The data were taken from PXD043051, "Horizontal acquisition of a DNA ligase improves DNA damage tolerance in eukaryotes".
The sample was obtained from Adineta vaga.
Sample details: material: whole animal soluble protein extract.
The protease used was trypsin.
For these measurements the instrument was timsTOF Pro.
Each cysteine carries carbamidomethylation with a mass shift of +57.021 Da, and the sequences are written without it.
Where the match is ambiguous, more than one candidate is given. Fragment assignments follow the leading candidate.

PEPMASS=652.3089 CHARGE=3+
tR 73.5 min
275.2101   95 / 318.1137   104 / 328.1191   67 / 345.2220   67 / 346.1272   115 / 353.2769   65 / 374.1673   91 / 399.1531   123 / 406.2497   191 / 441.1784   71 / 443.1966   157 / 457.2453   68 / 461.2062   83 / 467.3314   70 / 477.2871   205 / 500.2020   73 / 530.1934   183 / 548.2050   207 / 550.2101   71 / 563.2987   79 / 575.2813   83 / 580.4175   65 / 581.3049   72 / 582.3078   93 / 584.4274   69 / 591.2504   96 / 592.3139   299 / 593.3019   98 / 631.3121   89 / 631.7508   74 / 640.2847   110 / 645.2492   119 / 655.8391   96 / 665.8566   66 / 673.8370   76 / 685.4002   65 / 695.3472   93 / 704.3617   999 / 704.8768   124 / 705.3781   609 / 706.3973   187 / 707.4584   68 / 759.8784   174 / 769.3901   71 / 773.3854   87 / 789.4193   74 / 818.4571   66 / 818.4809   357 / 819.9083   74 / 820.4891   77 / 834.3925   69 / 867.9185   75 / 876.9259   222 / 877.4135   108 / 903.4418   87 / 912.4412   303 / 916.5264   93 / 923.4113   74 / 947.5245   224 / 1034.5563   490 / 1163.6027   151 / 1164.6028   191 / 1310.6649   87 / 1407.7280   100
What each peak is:
275.2101  y2
406.2497  y3
477.2871  y4
592.3139  y5
818.4809  y7
947.5245  y8
1034.5563  y9
1163.6027  y10
582.3078  y10²⁺
1310.6649  y11
655.8391  y11²⁺
1407.7280  y12
704.3617  y12²⁺
876.9259  y15²⁺
912.4412  y16²⁺
318.1137  b3
548.2050  b5
645.2492  b6
575.2813  y5-NH3
759.8784  y13-H2O²⁺
867.9185  y15-H2O²⁺
903.4418  y16-H2O²⁺
530.1934  b5-H2O
346.1272  internal DTE
461.2062  internal PFES
1164.6028  y10 iso1
Proposed sequence: MADTEPFESELLDAMKK (0.99)
Mods: none; Formula: C84H135N19O30S2; Precursor mass error: -0.8 ppm; Matched intensity: 59%; Backbone bonds with an ion: 13 of 16; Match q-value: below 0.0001